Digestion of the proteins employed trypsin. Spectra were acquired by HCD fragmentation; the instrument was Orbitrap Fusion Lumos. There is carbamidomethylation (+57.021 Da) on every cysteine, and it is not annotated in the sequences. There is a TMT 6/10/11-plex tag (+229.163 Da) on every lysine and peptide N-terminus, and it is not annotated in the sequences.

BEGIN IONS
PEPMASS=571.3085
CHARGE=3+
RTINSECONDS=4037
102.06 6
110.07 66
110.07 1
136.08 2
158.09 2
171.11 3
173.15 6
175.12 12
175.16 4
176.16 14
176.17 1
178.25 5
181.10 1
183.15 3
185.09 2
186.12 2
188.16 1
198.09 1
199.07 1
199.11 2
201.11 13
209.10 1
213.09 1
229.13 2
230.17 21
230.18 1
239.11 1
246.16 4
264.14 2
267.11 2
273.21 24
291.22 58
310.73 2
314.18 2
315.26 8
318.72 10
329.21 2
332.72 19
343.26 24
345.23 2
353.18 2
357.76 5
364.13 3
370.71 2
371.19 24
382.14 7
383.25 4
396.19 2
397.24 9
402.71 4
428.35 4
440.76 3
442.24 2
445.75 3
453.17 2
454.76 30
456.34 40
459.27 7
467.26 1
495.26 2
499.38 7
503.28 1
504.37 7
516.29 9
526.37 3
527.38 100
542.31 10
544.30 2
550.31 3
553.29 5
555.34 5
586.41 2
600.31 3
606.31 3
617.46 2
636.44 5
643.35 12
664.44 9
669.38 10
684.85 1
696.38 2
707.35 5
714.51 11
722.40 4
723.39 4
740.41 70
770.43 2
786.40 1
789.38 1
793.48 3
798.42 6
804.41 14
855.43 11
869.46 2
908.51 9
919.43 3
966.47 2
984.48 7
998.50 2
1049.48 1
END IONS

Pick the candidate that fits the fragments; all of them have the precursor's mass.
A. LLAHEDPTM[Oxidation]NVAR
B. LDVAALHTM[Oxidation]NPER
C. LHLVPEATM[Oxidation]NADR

Best fit: A
Matched b and y ions stand at 19 for A, 3 for B and 3 for C.

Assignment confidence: very strong
Identified fragments:
175.12  y1
246.16  y2
345.23  y3
459.27  y4
606.31  y5
707.35  y6
804.41  y7
402.71  y7²⁺
919.43  y8
343.26  b1
456.34  b2
527.38  b3
664.44  b4
332.72  b4²⁺
793.48  b5
397.24  b5²⁺
908.51  b6
454.76  b6²⁺
503.28  b7²⁺
158.09  y1-NH3
229.13  y2-NH3
442.24  y4-NH3
542.31  y5-CH4SO
643.35  y6-CH4SO
740.41  y7-CH4SO
786.40  y7-H2O
370.71  y7-CH4SO²⁺
855.43  y8-CH4SO
984.48  y9-CH4SO
445.75  b6-H2O²⁺
315.26  a1
428.35  a2
499.38  a3
636.44  a4
171.11  int VA
181.10  int PT-H2O
185.09  int DP-CO
199.11  int PT
209.10  int AH
213.09  int DP
239.11  int HE-CO
267.11  int HE
364.13  int HED-H2O
382.14  int HED
453.17  int AHED
102.06  imm(E)
110.07  imm(H)
230.17  whole tag